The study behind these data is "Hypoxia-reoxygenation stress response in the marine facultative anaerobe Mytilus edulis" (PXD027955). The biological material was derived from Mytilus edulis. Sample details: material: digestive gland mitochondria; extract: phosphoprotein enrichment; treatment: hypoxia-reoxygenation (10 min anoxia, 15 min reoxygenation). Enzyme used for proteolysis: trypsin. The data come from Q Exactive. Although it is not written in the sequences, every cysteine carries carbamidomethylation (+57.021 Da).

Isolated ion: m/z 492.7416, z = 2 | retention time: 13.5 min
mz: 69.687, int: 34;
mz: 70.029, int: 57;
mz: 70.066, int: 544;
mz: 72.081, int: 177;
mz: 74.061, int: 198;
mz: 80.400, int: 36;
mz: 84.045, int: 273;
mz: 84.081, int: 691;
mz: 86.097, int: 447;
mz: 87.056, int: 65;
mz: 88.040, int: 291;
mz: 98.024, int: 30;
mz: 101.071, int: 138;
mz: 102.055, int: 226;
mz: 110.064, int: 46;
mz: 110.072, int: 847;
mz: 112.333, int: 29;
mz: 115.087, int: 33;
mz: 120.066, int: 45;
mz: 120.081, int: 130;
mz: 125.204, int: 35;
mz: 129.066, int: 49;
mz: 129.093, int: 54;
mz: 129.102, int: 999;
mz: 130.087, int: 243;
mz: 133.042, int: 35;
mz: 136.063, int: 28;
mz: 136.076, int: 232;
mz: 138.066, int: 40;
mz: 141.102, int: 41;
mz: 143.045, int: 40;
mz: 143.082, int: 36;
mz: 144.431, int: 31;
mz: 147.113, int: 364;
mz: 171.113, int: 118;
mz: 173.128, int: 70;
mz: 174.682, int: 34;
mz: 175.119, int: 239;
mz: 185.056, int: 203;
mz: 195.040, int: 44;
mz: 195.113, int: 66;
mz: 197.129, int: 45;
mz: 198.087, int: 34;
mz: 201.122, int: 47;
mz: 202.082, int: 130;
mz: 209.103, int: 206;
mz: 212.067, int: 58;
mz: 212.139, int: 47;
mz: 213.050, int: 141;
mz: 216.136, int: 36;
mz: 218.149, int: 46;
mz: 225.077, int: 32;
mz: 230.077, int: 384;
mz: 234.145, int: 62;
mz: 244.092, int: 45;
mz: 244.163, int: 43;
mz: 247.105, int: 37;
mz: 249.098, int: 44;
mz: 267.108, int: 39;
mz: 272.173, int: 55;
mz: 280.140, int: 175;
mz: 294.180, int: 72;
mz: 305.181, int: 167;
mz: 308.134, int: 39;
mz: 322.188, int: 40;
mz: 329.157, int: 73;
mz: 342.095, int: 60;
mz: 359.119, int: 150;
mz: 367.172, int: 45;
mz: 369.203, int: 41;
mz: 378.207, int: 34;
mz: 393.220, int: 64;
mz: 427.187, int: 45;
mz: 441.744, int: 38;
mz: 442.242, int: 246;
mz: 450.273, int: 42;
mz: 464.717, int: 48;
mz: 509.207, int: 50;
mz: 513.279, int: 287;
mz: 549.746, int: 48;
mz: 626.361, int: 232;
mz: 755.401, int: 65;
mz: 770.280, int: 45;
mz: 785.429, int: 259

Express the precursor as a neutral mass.
983.469 Da [(m/z − 1.00728) × 2].

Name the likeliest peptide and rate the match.
DNELAHASK
Reliability: near certain, 99%

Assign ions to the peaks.
147.113 = y1 +K, 234.145 = y2 +S, 305.181 = y3 +A, 442.242 = y4 +H, 513.279 = y5 +A, 626.361 = y6 +L, 755.401 = y7 +E, 378.207 = y7++, 230.077 = b2 +DN, 359.119 = b3 +E, 129.102 = y1-H2O, 130.087 = y1-NH3, 216.136 = y2-H2O, 369.203 = y7-H2O++, 212.067 = b2-H2O, 213.050 = b2-NH3, 342.095 = b3-NH3, 88.040 = a1, 202.082 = a2, 280.140 = internal AHA, 322.188 = internal LAH, 367.172 = internal AHAS, 84.045 = imm. E-H2O, 84.081 = imm. K-NH3, 86.097 = imm. L/I, 87.056 = imm. N, 102.055 = imm. E, 110.072 = imm. H